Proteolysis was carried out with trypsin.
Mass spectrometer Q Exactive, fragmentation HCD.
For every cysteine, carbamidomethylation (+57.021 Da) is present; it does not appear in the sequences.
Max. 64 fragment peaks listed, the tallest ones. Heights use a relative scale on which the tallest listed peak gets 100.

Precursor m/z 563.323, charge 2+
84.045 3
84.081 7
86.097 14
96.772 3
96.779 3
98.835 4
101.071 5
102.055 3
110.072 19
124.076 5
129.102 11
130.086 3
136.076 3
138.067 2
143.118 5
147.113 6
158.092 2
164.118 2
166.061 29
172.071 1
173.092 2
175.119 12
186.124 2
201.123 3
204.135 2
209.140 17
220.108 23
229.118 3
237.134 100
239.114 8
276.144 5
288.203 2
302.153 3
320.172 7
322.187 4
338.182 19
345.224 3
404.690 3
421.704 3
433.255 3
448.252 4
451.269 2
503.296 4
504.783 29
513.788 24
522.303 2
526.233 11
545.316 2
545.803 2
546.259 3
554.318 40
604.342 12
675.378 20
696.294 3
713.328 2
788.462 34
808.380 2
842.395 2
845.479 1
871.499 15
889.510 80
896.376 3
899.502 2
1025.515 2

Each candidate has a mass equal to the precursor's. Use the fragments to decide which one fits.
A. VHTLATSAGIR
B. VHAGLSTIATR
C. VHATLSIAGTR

Result: A, VHTLATSAGIR.

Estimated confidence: confident, 99%
Explained peaks: 86.10 -> immonium L/I | 110.07 -> immonium H | 158.09 -> y1-NH3 | 173.09 -> int. AT | 175.12 -> y1 | 209.14 -> a2 | 237.13 -> b2 | 239.11 -> int. HT | 288.20 -> y2 | 320.17 -> b3-H2O | 338.18 -> b3 | 345.22 -> y3 | 433.26 -> b4-H2O | 451.27 -> b4 | 503.30 -> y5 | 504.78 -> y10-H2O++ | 513.79 -> y10++ | 522.30 -> b5 | 554.32 -> precursor-H2O++ | 604.34 -> y6 | 675.38 -> y7 | 788.46 -> y8 | 871.50 -> y9-H2O | 889.51 -> y9